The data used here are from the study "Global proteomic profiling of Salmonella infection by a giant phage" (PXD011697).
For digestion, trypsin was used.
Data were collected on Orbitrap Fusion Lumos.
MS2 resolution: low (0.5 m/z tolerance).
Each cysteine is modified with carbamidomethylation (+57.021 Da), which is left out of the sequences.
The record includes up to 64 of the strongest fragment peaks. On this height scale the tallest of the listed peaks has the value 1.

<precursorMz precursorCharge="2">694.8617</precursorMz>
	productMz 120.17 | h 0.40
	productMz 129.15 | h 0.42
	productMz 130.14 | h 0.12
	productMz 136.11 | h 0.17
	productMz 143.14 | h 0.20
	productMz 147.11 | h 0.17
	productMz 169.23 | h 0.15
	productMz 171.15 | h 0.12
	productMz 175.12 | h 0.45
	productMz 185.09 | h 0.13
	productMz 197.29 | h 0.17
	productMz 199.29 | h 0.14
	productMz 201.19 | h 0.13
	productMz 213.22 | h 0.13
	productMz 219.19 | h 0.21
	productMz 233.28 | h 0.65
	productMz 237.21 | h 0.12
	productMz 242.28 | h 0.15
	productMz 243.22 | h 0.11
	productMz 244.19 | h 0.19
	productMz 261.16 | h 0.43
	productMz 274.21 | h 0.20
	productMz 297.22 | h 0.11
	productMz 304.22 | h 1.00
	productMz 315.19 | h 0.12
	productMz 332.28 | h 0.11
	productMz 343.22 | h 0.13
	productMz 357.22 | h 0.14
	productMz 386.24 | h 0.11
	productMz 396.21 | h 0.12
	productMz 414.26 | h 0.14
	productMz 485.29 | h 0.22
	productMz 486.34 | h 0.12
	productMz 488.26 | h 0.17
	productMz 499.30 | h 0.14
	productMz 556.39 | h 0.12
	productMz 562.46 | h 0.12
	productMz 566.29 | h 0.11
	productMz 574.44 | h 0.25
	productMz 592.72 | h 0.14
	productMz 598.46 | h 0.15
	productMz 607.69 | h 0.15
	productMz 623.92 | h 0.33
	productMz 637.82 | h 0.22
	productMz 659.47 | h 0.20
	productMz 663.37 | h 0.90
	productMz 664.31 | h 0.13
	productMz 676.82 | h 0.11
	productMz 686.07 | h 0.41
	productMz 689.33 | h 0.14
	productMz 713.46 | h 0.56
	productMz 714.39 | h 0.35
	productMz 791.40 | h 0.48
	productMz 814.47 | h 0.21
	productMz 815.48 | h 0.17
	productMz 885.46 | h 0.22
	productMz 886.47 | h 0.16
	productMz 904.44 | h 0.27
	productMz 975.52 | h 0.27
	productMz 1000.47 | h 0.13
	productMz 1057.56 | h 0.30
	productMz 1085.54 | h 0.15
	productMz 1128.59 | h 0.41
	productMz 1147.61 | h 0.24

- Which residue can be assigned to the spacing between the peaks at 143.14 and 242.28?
  With a residue mass of 99.07, valine (V) matches the gap of 99.14.

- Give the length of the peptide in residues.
  The peptide is 13 residues long.

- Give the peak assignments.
  y1 175.12, y2 304.22, y4 566.29, y5 663.37, y6 791.40, y7 904.44, y8 975.52, y8++ 488.26, y10 1147.61, y10++ 574.44, y11++ 623.92, y12++ 659.47, b2 143.14, b3 242.28, b5 414.26, b6 485.29, b7 598.46, b11 1085.54, b5-H2O 396.21, a5 386.24, a11 1057.56, precursor-H2O++ 686.07, Imm-F 120.17, y5 13C 664.31

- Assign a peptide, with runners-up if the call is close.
  AAVGDALKPFDER, 99%

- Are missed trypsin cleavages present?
  There are none.